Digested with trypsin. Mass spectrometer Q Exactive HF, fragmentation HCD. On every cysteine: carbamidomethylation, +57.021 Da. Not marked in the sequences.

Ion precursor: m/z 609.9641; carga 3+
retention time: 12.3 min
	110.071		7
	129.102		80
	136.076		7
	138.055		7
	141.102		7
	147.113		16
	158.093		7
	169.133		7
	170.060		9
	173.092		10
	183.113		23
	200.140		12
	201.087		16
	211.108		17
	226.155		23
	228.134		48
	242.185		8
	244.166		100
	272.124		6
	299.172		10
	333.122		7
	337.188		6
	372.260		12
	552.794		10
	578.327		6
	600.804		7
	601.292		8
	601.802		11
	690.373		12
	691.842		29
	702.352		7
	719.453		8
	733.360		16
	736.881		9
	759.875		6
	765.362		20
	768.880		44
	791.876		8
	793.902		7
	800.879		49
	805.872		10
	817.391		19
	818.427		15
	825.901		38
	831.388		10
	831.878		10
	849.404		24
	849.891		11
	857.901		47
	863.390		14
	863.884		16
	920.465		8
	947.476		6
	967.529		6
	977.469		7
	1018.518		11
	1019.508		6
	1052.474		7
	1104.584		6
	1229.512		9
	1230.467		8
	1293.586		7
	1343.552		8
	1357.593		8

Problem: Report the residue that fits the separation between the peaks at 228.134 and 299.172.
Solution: The observed gap, 71.038, agrees with the residue mass of alanine (A), 71.037.

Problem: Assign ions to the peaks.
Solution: 147.113 -> y1 +K, 244.166 -> y2 +P, 372.260 -> y3 +K, 967.529 -> y8, 1104.584 -> y9 +H, 552.794 -> y9++, 691.842 -> y11++ +YD, 765.362 -> y12++ +M(ox), 800.879 -> y13++ +A, 857.901 -> y14++ +N, 228.134 -> b2 +IN, 299.172 -> b3 +A, 1343.552 -> b11, 129.102 -> y1-H2O, 226.155 -> y2-H2O, 601.802 -> y10-NH3++, 733.360 -> y12-CH4SO++, 768.880 -> y13-CH4SO++, 791.876 -> y13-H2O++, 825.901 -> y14-CH4SO++, 211.108 -> b2-NH3, 200.140 -> a2, 242.185 -> int. LK, 333.122 -> int. NAM(ox), 110.071 -> Imm-H, 136.076 -> Imm-Y

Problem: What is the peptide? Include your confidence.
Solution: INAM(ox)YDHTM(ox)YALKPK
Confidence in the match: very strong
Also possible: none in contention

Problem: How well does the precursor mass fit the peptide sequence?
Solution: Computed m/z 609.9638, giving +0.5 ppm error.

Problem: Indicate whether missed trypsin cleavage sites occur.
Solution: Missed cleavages: none.

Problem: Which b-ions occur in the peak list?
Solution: b2, b3 and b11.